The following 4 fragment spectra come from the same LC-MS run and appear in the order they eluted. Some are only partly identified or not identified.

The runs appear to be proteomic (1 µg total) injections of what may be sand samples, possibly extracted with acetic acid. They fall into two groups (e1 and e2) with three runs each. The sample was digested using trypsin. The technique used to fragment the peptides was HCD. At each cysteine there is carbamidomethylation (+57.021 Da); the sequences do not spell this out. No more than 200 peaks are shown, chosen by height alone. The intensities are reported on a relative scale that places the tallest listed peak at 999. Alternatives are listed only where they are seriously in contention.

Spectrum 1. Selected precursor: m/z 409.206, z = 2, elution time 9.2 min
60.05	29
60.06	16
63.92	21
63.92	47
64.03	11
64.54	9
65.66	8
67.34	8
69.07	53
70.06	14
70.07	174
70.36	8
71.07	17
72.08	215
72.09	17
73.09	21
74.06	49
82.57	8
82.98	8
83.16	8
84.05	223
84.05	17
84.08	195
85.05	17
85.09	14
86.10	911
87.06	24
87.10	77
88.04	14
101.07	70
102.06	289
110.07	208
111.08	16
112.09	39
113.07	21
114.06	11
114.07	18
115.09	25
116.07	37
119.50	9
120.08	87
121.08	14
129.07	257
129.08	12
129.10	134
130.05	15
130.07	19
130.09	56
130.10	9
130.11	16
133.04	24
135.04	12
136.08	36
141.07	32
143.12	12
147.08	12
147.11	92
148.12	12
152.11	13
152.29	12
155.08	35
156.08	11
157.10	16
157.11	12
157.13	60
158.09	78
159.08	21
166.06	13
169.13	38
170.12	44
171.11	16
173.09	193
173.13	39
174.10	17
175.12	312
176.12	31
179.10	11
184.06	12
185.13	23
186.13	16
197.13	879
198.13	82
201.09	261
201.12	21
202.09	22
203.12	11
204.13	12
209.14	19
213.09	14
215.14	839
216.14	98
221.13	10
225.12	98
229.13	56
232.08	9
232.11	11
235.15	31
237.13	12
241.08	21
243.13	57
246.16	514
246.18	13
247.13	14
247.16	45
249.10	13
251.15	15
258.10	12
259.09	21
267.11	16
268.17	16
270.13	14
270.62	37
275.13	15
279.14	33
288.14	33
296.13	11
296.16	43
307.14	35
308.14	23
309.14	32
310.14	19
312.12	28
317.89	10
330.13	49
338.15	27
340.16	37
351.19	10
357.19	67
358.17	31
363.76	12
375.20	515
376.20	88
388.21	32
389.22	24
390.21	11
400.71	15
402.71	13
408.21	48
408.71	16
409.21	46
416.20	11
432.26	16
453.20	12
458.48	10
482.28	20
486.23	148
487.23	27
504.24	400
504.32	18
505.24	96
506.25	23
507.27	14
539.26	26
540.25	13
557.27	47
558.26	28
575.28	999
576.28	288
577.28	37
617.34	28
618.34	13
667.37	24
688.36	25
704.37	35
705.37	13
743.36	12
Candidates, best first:
1. EIAEEAR - very likely
Fragment assignments: 84.05 imm. E-H2O, 85.05 imm. E-H2O isotope, 86.10 imm. L/I, 87.10 imm. L/I isotope, 102.06 a1, 112.09 imm. R-NH3, 157.11 y1-H2O, 157.13 internal IA-CO, 158.09 y1-NH3, 173.09 internal AE-CO, 174.10 internal AE-CO isotope, 175.12 y1, 176.12 y1 isotope, 185.13 internal IA, 201.09 internal AE, 215.14 a2, 216.14 a2 isotope, 225.12 b2-H2O, 229.13 y2-NH3, 241.08 internal EE-H2O, 243.13 b2, 246.16 y2, 247.16 y2 isotope, 259.09 internal EE, 279.14 y5-H2O++, 288.14 y5++, 296.16 b3-H2O, 312.12 internal AEE-H2O, 330.13 internal AEE, 357.19 y3-H2O, 358.17 y3-NH3, 375.20 y3, 376.20 y3 isotope, 409.21 p++, 486.23 y4-H2O, 487.23 y4-H2O isotope, 504.24 y4, 505.24 y4 isotope, 506.25 y4 2nd isotope, 557.27 y5-H2O, 575.28 y5, 576.28 y5 isotope, 577.28 y5 2nd isotope, 688.36 y6

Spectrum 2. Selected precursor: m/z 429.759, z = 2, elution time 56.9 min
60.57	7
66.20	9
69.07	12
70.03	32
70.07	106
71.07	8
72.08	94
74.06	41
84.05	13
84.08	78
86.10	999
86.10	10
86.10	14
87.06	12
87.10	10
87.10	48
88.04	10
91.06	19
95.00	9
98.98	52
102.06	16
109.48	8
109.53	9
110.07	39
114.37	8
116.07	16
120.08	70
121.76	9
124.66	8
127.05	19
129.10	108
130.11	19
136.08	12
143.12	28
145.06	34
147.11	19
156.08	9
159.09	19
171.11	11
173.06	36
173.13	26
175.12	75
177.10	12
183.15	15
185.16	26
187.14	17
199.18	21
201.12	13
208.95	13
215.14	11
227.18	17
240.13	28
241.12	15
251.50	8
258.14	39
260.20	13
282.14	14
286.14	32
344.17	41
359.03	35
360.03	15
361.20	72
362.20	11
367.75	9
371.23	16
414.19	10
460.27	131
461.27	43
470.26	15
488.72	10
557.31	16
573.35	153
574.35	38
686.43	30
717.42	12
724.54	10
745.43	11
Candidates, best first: unidentified

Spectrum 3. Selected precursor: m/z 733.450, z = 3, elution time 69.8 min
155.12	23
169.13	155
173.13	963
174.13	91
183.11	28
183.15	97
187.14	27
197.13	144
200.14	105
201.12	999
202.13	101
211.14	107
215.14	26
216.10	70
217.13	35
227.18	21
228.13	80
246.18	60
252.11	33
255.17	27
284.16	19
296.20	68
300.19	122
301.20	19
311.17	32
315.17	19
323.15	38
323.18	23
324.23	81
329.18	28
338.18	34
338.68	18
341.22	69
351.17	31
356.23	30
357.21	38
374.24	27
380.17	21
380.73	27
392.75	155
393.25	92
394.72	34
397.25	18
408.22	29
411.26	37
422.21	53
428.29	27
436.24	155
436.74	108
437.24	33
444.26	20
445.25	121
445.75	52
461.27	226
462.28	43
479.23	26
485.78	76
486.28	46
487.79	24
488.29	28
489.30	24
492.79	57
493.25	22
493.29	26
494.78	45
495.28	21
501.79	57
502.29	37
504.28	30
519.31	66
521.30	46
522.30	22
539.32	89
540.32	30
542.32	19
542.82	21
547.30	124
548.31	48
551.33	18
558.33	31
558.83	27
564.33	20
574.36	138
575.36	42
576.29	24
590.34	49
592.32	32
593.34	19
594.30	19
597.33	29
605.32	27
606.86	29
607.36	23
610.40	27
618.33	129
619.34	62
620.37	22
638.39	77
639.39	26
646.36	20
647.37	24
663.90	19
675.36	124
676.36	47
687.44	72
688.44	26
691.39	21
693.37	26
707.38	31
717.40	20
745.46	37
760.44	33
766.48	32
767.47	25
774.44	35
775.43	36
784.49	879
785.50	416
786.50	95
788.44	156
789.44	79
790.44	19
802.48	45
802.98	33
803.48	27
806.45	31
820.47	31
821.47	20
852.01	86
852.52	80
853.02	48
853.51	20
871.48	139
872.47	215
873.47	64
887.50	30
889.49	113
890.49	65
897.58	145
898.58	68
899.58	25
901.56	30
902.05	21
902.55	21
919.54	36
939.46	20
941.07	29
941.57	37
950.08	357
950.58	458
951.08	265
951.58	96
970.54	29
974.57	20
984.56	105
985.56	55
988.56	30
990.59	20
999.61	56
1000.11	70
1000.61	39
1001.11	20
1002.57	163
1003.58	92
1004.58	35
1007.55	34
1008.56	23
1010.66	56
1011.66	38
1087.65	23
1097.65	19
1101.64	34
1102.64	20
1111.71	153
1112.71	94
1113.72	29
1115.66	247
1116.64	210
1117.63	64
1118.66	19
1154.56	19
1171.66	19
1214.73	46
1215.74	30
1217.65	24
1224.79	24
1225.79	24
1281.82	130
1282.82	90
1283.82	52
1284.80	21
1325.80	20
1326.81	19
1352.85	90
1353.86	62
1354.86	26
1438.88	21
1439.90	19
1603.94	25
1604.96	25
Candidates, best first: no reliable match

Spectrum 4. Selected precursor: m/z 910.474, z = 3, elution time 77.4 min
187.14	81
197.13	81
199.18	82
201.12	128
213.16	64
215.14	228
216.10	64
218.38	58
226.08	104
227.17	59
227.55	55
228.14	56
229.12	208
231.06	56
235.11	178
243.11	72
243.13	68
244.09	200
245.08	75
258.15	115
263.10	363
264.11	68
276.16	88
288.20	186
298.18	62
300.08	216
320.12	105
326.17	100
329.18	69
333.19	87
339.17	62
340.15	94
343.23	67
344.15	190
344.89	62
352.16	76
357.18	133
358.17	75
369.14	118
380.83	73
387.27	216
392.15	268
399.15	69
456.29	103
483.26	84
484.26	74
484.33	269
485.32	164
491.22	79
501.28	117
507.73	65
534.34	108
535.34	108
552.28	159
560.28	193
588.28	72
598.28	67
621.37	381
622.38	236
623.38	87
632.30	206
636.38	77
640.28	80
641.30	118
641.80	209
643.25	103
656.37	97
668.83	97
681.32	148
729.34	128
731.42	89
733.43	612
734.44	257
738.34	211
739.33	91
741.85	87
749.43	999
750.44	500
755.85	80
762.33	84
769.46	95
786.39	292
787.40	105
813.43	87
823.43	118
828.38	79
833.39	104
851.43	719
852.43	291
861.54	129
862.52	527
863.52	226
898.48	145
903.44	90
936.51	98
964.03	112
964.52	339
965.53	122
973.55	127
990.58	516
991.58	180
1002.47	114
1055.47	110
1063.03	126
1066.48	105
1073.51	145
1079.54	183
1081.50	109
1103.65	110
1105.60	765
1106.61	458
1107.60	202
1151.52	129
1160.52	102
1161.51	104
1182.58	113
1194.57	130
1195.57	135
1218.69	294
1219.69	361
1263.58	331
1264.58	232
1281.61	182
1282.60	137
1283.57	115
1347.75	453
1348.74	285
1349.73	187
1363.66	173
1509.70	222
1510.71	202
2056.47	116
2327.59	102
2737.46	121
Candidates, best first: no peptide assigned